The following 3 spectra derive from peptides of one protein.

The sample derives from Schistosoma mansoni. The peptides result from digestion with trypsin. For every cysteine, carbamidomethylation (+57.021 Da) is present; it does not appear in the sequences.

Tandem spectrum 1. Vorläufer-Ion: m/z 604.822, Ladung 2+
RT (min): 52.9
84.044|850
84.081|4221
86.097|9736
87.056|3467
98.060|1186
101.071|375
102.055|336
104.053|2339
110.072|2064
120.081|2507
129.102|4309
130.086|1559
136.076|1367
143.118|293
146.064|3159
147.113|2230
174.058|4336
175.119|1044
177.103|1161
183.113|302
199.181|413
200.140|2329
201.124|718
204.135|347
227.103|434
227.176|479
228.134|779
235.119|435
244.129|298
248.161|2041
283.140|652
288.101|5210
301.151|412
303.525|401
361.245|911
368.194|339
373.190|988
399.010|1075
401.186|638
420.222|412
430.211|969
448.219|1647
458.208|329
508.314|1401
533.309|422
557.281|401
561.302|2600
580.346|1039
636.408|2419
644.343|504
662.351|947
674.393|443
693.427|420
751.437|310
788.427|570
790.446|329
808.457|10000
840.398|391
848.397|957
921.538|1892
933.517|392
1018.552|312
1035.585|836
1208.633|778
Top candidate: (ac)-MNIGDKFITK (0.99)
Assigned peaks:
84.044|850 (?)
84.081|4221 (immonium K-NH3)
86.097|9736 (immonium L/I)
87.056|3467 (immonium N)
98.060|1186 (?)
101.071|375 (?)
102.055|336 (?)
104.053|2339 (immonium M)
110.072|2064 (?)
120.081|2507 (immonium F)
129.102|4309 (y1-H2O)
130.086|1559 (y1-NH3)
136.076|1367 (?)
143.118|293 (?)
146.064|3159 (a1)
147.113|2230 (y1)
174.058|4336 (b1)
175.119|1044 (?)
177.103|1161 (?)
183.113|302 (?)
199.181|413 (?)
200.140|2329 (NI-CO internal)
201.124|718 (?)
204.135|347 (?)
227.103|434 (?)
227.176|479 (?)
228.134|779 (NI internal)
235.119|435 (?)
244.129|298 (DK internal)
248.161|2041 (y2)
283.140|652 (?)
288.101|5210 (b2)
301.151|412 (GDK internal)
303.525|401 (?)
361.245|911 (y3)
368.194|339 (?)
373.190|988 (a3)
399.010|1075 (?)
401.186|638 (b3)
420.222|412 (?)
430.211|969 (a4)
448.219|1647 (GDKF internal)
458.208|329 (b4)
508.314|1401 (y4)
533.309|422 (?)
557.281|401 (?)
561.302|2600 (?)
580.346|1039 (?)
636.408|2419 (y5)
644.343|504 (?)
662.351|947 (?)
674.393|443 (?)
693.427|420 (?)
751.437|310 (y6)
788.427|570 (?)
790.446|329 (y7-H2O)
808.457|10000 (y7)
840.398|391 (?)
848.397|957 (b7)
921.538|1892 (y8)
933.517|392 (?)
1018.552|312 (y9-NH3)
1035.585|836 (y9)
1208.633|778 (p)

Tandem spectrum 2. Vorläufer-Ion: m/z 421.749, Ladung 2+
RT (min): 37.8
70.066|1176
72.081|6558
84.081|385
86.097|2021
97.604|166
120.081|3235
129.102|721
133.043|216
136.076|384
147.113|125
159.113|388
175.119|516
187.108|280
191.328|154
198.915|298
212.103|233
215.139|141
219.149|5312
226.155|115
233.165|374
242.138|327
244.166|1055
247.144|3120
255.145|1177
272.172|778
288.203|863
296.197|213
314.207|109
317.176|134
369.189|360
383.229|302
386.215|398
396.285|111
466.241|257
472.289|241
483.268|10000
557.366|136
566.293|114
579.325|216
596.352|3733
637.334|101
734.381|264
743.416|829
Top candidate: VFLPNPR (0.99)
Assigned peaks:
70.066|1176 (immonium P)
72.081|6558 (immonium V)
84.081|385 (?)
86.097|2021 (immonium L/I)
97.604|166 (?)
120.081|3235 (immonium F)
129.102|721 (?)
133.043|216 (?)
136.076|384 (?)
147.113|125 (?)
159.113|388 (?)
175.119|516 (y1)
187.108|280 (?)
191.328|154 (?)
198.915|298 (?)
212.103|233 (PN internal)
215.139|141 (?)
219.149|5312 (a2)
226.155|115 (?)
233.165|374 (?)
242.138|327 (y4++)
244.166|1055 (?)
247.144|3120 (b2)
255.145|1177 (y2-NH3)
272.172|778 (y2)
288.203|863 (?)
296.197|213 (?)
314.207|109 (?)
317.176|134 (?)
369.189|360 (y3-NH3)
383.229|302 (?)
386.215|398 (y3)
396.285|111 (?)
466.241|257 (y4-NH3)
472.289|241 (?)
483.268|10000 (y4)
557.366|136 (?)
566.293|114 (?)
579.325|216 (y5-NH3)
596.352|3733 (y5)
637.334|101 (?)
734.381|264 (?)
743.416|829 (y6)

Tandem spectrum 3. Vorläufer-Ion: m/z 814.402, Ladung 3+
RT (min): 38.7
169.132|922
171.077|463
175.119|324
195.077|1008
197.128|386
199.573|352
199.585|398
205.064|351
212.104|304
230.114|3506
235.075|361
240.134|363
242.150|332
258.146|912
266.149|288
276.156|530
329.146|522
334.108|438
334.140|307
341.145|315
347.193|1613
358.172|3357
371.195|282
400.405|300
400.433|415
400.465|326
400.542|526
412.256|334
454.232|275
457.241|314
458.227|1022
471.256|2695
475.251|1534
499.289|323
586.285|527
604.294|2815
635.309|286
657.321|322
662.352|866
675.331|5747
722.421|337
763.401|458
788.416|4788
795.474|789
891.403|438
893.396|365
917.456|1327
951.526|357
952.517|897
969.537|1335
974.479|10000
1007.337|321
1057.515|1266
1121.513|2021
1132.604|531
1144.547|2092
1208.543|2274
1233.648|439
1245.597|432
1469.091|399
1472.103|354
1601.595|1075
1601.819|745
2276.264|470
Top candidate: TQQLKPVSSYTSM(ox)GELAEQAEK (0.99)
Assigned peaks:
169.132|922 (PV-CO internal)
171.077|463 (?)
175.119|324 (?)
195.077|1008 (?)
197.128|386 (PV internal)
199.573|352 (?)
199.585|398 (?)
205.064|351 (M(ox)G internal)
212.104|304 (b2-H2O)
230.114|3506 (b2)
235.075|361 (SM(ox) internal)
240.134|363 (?)
242.150|332 (QL internal)
258.146|912 (y2-H2O)
266.149|288 (?)
276.156|530 (y2)
329.146|522 (AEQ internal)
334.108|438 (M(ox)GE internal)
334.140|307 (?)
341.145|315 (b3-NH3)
347.193|1613 (y3)
358.172|3357 (b3)
371.195|282 (PVSS internal)
400.405|300 (?)
400.433|415 (?)
400.465|326 (?)
400.542|526 (?)
412.256|334 (KPVS internal)
454.232|275 (b4-NH3)
457.241|314 (y4-H2O)
458.227|1022 (y4-NH3)
471.256|2695 (b4)
475.251|1534 (y4)
499.289|323 (?)
586.285|527 (y5-H2O)
604.294|2815 (y5)
635.309|286 (PVSSYT internal)
657.321|322 (y6-H2O)
662.352|866 (?)
675.331|5747 (y6)
722.421|337 (?)
763.401|458 (?)
788.416|4788 (y7)
795.474|789 (b7)
891.403|438 (?)
893.396|365 (?)
917.456|1327 (y8)
951.526|357 (b9-H2O)
952.517|897 (b9-NH3)
969.537|1335 (b9)
974.479|10000 (y9)
1007.337|321 (?)
1057.515|1266 (y10-CH4SO)
1121.513|2021 (y10)
1132.604|531 (b10)
1144.547|2092 (y11-CH4SO)
1208.543|2274 (y11)
1233.648|439 (b11)
1245.597|432 (y12-CH4SO)
1469.091|399 (?)
1472.103|354 (?)
1601.595|1075 (?)
1601.819|745 (?)
2276.264|470 (?)

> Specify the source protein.
Acyl-coenzyme A thioesterase 8 (A0A5K4F0G6).

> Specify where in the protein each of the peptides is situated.
MNIGDKFITK (1-10), VFLPNPR (27-33), TQQLKPVSSYTSMGELAEQAEK (300-321).

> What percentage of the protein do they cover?
Of the 321 residues in the protein, the peptides cover 39, or 12%.